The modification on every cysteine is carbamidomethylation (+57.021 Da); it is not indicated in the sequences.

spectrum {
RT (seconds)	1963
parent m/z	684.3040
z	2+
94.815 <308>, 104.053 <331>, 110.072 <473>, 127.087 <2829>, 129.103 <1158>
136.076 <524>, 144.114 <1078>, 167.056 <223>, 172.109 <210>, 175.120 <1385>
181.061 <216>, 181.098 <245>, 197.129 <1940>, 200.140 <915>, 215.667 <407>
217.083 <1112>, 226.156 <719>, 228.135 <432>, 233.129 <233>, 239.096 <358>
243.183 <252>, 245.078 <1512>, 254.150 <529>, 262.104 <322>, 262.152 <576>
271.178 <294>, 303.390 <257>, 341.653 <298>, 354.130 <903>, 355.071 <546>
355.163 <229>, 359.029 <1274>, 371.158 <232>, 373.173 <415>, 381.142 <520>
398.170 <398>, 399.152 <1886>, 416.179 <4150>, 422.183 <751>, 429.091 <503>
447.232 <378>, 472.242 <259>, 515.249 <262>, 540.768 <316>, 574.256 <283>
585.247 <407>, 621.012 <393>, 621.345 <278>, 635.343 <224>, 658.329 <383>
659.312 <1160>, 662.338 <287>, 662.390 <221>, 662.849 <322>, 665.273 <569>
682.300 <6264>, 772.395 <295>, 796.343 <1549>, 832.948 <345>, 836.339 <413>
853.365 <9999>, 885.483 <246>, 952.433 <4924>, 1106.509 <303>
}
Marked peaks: y1 +R = 175.120, y2 +S = 262.152, y3 +C = 422.183, y4 +Y = 585.247, y5 +P = 682.300, y5++ = 341.653, y6 +N = 796.343, y7 +G = 853.365, y8 +V = 952.433, b2 +DE = 245.078, b3 +K[Carbamyl] = 416.179, b4 +V = 515.249, y5-NH3 = 665.273, y7-NH3 = 836.339, y9-NH3 = 1106.509, b3-H2O = 398.170, b3-NH3 = 399.152, a2 = 217.083, int. K[Carbamyl]V-CO = 243.183, int. K[Carbamyl]V = 271.178, immonium Y = 136.076
Match: DEK[Carbamyl]VGNPYCSR
Conf.: 90%
Chemical formula: C55H86N18O21S
Precursor error: -0.1 ppm
Bond coverage: 9 of 10

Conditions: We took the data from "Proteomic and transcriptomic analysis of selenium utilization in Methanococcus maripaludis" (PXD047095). The sample comes from Methanococcus maripaludis. Digested with trypsin. Mass spectrometer: Q Exactive. Fragmentation method: HCD.